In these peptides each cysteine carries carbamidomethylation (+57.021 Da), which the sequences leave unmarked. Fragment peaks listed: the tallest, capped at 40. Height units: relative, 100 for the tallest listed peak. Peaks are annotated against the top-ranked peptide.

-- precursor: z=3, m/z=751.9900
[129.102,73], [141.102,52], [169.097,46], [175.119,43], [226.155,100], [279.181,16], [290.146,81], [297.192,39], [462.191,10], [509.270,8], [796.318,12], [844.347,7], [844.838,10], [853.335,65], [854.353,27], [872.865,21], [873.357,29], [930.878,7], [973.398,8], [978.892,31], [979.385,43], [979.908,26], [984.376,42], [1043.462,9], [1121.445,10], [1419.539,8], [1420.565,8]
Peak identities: y1 (175.12), y2 (290.15), y4 (462.19), y7 (796.32), y8 (853.34), y9 (984.38), y10 (1121.45), y18++ (844.35), y19++ (872.87), y21++ (978.89), b2 (169.10), b3 (297.19), b5 (509.27), b3-H2O (279.18), b22-H2O++ (973.40), a2 (141.10), internal PK (226.16), y21++ 13C (979.39)
Top candidate: APKPDGPGGGPGGSHMGGNYGDDR selected as M+1
How sure: low, 50%
Measured neutral mass: 2252.948 Da (M+1 peak)

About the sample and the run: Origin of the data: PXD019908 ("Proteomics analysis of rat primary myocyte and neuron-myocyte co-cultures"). The biological material was derived from Rattus norvegicus. Digestion of the proteins employed trypsin. Note that the instrument was Q Exactive.